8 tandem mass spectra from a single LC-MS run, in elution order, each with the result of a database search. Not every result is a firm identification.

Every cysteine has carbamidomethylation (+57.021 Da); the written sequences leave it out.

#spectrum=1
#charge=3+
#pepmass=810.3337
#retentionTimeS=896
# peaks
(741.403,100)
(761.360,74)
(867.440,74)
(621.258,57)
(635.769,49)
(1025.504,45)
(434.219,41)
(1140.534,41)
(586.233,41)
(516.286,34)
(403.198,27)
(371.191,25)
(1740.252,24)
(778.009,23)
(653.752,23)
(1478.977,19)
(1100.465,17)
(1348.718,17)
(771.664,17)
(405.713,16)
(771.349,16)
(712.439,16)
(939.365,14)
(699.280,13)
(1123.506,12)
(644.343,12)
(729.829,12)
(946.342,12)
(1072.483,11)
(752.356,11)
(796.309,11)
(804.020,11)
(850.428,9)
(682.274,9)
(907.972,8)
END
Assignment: GMKDDKEEEEDGTGS[+79.9663]PQLNNR
P(correct): 90%
Explained intensity: 46%; Protein's organism: Homo sapiens; Precursor neutral mass: 2427.979 Da
Assignments:
403.198,y3
405.713,y7-H3PO4++
434.219,y8-H3PO4++
516.286,y4
644.343,y5
653.752,b11++
682.274,b12++
741.403,y6
867.440,y8-H3PO4
1025.504,y10-H3PO4
1123.506,y10
1140.534,y11-H3PO4

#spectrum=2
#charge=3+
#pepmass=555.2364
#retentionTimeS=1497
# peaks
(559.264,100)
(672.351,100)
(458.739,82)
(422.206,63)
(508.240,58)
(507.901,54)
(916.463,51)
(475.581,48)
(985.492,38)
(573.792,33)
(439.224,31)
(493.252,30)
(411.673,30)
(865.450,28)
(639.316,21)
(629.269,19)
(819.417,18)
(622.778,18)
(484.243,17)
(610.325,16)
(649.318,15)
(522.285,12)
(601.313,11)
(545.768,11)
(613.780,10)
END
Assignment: TS[+79.9663]PSKS[+79.9663]PFLHSGMK
P(correct): 70%
Close rivals: T[+79.9663]SPSKS[+79.9663]PFLHSGMK, probability 10%; something unlisted, probability 20%
Protein's organism: Homo sapiens; Precursor neutral mass: 1662.687 Da
Assignments, taking the likeliest candidate:
422.206,y4
458.739,y8++
493.252,y9-H3PO4++
559.264,y5
672.351,y6
819.417,y7
916.463,y8
985.492,y9-H3PO4

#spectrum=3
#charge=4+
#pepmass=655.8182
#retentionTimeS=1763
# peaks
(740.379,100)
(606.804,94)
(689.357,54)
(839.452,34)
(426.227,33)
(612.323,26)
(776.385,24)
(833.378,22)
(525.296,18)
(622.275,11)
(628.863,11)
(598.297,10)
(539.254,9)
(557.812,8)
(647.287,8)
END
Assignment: SRS[+79.9663]PLDKDTYPPSASVVGASVGGHR
P(correct): 60%
Close rivals: S[+79.9663]RSPLDKDTYPPSASVVGASVGGHR, probability 15%; SRSPLDKDTY[+79.9663]PPSASVVGASVGGHR, probability 10%; something unlisted, probability 15%
Protein's organism: Homo sapiens; Precursor neutral mass: 2619.244 Da
Assignments, taking the likeliest candidate:
426.227,y4
525.296,y5
612.323,y6
622.275,b10++
689.357,y15++
740.379,y8
833.378,b15-NH3++
839.452,y9

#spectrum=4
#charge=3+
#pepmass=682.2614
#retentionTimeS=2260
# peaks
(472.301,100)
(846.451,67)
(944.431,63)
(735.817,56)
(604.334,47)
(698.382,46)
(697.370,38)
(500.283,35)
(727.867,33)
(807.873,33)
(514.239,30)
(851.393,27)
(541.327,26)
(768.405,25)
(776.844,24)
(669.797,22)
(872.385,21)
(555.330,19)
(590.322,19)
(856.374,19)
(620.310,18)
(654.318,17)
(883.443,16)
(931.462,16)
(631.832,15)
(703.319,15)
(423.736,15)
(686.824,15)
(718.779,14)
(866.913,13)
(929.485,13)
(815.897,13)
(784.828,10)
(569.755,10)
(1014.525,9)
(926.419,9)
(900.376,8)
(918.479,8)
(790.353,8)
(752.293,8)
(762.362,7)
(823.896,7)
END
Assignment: M[+15.9949]SCFSRPS[+79.9663]MS[+79.9663]PTPLDR
P(correct): 45%
Close rivals: M[+15.9949]SCFS[+79.9663]RPSMS[+79.9663]PTPLDR, probability 40%; something unlisted, probability 15%
Protein's organism: Homo sapiens; Precursor neutral mass: 2043.762 Da
Assignments, taking the likeliest candidate:
500.283,y4
698.382,y6
703.319,y12-H3PO4++
752.293,y12++
776.844,y13-H3PO4++
900.376,y15-H3PO4++

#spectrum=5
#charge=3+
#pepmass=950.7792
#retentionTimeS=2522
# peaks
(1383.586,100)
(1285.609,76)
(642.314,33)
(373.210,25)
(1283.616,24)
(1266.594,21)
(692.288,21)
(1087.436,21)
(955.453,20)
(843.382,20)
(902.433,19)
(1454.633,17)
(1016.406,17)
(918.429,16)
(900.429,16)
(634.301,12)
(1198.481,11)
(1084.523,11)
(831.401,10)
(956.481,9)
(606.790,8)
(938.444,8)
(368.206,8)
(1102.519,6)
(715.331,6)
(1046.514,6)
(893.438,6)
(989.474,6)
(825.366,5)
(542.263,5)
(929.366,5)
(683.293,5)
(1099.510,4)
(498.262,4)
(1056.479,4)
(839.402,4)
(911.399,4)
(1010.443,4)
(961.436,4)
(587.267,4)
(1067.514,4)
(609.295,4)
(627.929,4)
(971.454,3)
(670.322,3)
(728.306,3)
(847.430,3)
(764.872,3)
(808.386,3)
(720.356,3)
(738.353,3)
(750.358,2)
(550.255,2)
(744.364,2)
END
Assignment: ISEEQQQLQQALAPAQASSNSST[+79.9663]PTR
P(correct): 55%
Close rivals: ISEEQQQLQQALAPAQASSNSS[+79.9663]TPTR, probability 20%; ISEEQQQLQQALAPAQASSNS[+79.9663]STPTR, probability 15%; ISEEQQQLQQALAPAQASSNSSTPT[+79.9663]R, probability 10%
Protein's organism: Homo sapiens; Precursor neutral mass: 2849.316 Da
Assignments, taking the likeliest candidate:
498.262,internal-QQQL
587.267,b5
683.293,y13-H2O++
692.288,y13++
715.331,b6
728.306,y6
744.364,y7-H3PO4
825.366,b7-H2O
831.401,y8-H3PO4
843.382,b7
918.429,y9-H3PO4
929.366,y8
938.444,b8-H2O
956.481,b8
989.474,y10-H3PO4
1016.406,y9
1067.514,b9-NH3
1084.523,b9
1087.436,y10
1198.481,y11-NH3
1266.594,b11-NH3
1283.616,b11
1285.609,y13-H3PO4
1383.586,y13
1454.633,y14

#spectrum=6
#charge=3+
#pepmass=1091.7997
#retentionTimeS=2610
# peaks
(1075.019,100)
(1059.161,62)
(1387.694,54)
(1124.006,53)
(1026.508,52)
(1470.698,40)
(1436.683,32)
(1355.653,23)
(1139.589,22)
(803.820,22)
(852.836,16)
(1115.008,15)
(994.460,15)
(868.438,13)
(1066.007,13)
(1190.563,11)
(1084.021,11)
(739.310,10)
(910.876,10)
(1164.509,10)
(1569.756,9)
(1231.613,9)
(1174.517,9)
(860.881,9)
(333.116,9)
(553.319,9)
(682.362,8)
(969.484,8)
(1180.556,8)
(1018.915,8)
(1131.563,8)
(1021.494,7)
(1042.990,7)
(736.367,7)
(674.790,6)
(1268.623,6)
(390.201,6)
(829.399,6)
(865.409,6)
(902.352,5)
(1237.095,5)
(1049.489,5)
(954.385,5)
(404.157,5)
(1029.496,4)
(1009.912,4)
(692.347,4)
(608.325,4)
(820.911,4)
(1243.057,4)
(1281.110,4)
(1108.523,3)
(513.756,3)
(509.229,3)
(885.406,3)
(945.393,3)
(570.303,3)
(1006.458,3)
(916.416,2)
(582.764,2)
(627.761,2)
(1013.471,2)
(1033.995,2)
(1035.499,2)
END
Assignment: AVQQHQHGYDS[+79.9663]DEEVDSELGTWEHQLR
P(correct): 99%
Explained intensity: 37%; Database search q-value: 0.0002; Protein's organism: Homo sapiens; Precursor neutral mass: 3272.377 Da
Assignments:
513.756,y8++
553.319,y4
570.303,y9++
582.764,b10++
674.790,b12-H3PO4++
682.362,y5
692.347,b6
739.310,b13-H3PO4++
803.820,b14-H3PO4++
829.399,b7
868.438,y6
902.352,b15++
910.876,b16-H3PO4++
954.385,b17-H3PO4++
969.484,y7
1006.458,y17-H3PO4++
1018.915,b18-H3PO4++
1021.494,a9
1026.508,y8
1049.489,b9
1139.589,y9
1164.509,b10
1268.623,y10
1355.653,y11
1470.698,y12
1569.756,y13

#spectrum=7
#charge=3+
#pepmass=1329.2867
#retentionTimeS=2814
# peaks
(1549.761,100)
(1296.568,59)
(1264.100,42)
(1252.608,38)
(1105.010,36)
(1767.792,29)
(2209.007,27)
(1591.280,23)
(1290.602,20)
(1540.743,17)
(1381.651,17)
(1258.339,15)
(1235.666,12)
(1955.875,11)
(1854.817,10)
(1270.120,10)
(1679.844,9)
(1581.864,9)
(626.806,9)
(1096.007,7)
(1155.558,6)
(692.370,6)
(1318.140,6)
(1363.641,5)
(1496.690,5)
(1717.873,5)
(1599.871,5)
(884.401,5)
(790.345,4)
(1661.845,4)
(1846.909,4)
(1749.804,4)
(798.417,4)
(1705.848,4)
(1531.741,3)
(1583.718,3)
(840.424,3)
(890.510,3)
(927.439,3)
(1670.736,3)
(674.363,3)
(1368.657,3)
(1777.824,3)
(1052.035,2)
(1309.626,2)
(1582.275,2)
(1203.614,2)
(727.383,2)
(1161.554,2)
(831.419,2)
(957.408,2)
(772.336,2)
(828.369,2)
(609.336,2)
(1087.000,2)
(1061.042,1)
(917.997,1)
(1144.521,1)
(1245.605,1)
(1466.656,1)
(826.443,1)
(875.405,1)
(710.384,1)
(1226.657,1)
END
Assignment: NS[+79.9663]PVTKT[+79.9663]PPRDLPTIPGVTSPSSDEPPMEASQSHLR
P(correct): 85%
Close rivals: something unlisted, probability 15%
Explained intensity: 62%; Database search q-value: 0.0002; Protein's organism: Homo sapiens; Precursor neutral mass: 3984.838 Da
Assignments:
609.336,b6-H3PO4
626.806,y11++
727.383,y6
790.345,b7-H3PO4
798.417,y7
840.424,b15-H3PO4++
875.405,y16-H2O++
884.401,y16++
1061.042,b20-H3PO4++
1096.007,y21-H2O++
1105.010,y21++
1155.558,y10
1161.554,y22++
1252.608,y11
1363.641,y12-H2O
1368.657,b12-H3PO4
1381.651,y12
1466.656,b12
1496.690,y13
1540.743,y29-H2O++
1549.761,y29++
1583.718,y14
1591.280,y30-H3PO4++
1670.736,y15
1679.844,b15-H3PO4
1705.848,y32-H3PO4++
1767.792,y16
1777.824,b15
1854.817,y17
1955.875,y18
2209.007,y21

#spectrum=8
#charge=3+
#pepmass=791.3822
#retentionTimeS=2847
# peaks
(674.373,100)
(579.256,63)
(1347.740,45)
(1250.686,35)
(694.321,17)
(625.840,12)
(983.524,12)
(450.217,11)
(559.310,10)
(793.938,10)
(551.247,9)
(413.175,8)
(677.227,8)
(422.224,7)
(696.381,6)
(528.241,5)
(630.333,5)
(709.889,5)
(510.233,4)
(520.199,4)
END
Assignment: S[+79.9663]PSAEFSPAAPPGISSIHSPSLR
P(correct): 40%
Close rivals: SPSAEFS[+79.9663]PAAPPGISSIHSPSLR, probability 40%; SPS[+79.9663]AEFSPAAPPGISSIHSPSLR, probability 5%
Protein's organism: Homo sapiens; Precursor neutral mass: 2371.125 Da
Assignments, taking the likeliest candidate:
559.310,y5
625.840,y12++
674.373,y13++
696.381,y6
709.889,y14++
793.938,y16++
983.524,y9
1250.686,y12
1347.740,y13

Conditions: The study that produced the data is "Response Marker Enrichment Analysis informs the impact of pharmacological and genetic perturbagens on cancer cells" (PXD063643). Species: Homo sapiens. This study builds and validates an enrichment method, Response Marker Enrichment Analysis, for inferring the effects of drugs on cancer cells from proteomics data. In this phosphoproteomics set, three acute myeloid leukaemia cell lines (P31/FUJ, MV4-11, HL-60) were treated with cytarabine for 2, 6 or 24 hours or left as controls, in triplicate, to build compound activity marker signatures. The sample: strain: P31/FUJ; material: acute myeloid leukaemia cell line cells; health: acute myeloid leukaemia; treatment: cytarabine; dose: 2 µM; time: 2 h; extract: phosphopeptide enrichment (TiO2). Proteins were subjected to digestion with trypsin. MS used: Q Exactive.